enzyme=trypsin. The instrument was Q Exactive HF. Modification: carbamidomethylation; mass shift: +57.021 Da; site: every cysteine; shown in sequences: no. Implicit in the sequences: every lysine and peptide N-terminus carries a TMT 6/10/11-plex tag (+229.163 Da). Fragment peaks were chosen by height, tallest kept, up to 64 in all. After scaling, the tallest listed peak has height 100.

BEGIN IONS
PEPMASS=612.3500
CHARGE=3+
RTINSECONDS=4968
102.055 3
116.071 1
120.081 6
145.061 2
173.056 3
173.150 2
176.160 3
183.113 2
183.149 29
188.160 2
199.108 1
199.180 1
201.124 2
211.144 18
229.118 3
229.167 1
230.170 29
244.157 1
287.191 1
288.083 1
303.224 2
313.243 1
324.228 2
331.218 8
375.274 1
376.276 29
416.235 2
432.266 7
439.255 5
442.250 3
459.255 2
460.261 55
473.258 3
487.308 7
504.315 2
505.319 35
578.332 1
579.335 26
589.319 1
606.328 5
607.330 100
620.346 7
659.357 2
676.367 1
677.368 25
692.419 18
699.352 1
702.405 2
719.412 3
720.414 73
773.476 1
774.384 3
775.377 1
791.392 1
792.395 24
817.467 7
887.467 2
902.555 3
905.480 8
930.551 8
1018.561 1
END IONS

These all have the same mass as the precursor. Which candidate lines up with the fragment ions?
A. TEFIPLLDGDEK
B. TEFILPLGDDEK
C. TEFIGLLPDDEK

Option A. Matched b and y ion counts: 13 for A, 10 for B and 8 for C.

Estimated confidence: firm, 99%
Peak annotations:
E immonium 102.055
F immonium 120.081
int. DG-CO 145.061
int. DG 173.056
int. IP-CO 183.149
int. LD-CO 201.124
int. IP 211.144
int. LD 229.118
whole tag 230.170
y(2)-H2O^2 244.157
int. DGD 288.083
a(1) 303.224
int. IPL 324.228
b(1) 331.218
y(1) 376.276
a(2) 432.266
int. PLLD 439.255
b(2)-H2O 442.250
b(2) 460.261
y(2)-H2O 487.308
y(2) 505.319
a(3) 579.335
b(3)-H2O 589.319
b(3) 607.330
y(3) 620.346
y(4)-H2O 659.357
y(4) 677.368
a(4) 692.419
b(4)-H2O 702.405
b(4) 720.414
y(5)-H2O 774.384
y(5) 792.395
b(5) 817.467
y(6)-H2O 887.467
a(6) 902.555
y(6) 905.480
b(6) 930.551
y(7) 1018.561